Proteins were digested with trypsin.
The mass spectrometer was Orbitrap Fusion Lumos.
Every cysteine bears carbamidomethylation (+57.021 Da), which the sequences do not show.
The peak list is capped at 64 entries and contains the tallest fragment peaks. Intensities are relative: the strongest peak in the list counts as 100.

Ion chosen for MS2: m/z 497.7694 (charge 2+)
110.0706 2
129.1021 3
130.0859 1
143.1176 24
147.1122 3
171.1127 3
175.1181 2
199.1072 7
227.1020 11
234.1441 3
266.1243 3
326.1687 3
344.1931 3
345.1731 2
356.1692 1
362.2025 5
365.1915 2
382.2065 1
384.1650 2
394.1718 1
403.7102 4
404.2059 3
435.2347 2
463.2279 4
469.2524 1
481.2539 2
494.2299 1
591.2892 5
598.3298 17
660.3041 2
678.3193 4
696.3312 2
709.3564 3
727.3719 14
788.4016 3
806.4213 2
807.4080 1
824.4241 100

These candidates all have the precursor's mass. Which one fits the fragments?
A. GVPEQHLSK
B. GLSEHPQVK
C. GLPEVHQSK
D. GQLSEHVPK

Choose C, GLPEVHQSK. Looking at matched b and y ions, we get 3 for A, 4 for B, 8 for C and 2 for D.

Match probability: 99%
Identified fragments:
147.11,y1
234.14,y2
362.20,y3
598.33,y5
727.37,y6
824.42,y7
469.25,y8^2+
171.11,b2
129.10,y1-18
130.09,y1-17
344.19,y3-18
345.17,y3-17
481.25,y4-18
709.36,y6-18
806.42,y7-18
403.71,y7-18^2+
404.21,y7-17^2+
143.12,a2
199.11,PE-28 internal
227.10,PE internal
266.12,HQ internal
326.17,PEV internal
365.19,VHQ internal
463.23,PEVH internal
591.29,PEVHQ internal
678.32,PEVHQS internal
110.07,immonium H